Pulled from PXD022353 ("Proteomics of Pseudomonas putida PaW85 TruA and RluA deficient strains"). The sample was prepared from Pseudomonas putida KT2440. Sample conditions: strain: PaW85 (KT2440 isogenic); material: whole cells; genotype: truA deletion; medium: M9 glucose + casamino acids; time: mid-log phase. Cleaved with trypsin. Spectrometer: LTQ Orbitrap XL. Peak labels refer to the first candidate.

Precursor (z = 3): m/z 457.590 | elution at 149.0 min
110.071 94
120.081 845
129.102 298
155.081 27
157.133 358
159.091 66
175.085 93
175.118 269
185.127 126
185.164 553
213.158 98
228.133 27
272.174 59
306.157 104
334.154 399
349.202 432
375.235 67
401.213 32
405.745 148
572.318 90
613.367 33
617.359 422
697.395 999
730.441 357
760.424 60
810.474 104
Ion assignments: 175.118 = y1 | 401.213 = y3 | 697.395 = y6 | 349.202 = y6++ | 810.474 = y7 | 405.745 = y7++ | 572.318 = y9++ | 228.133 = b3 | 306.157 = int FW-CO | 334.154 = int FW | 120.081 = imm F | 159.091 = imm W
First choice: AGVFWLPAKPER (0.90)
Intensity explained: 57%; Protein match: Uncharacterized protein (PP_2277, Q88KL3); Observed mass: 1369.748 Da; Stretches of unproven order: A1-V3, F4-W5, P7-K9, P10-E11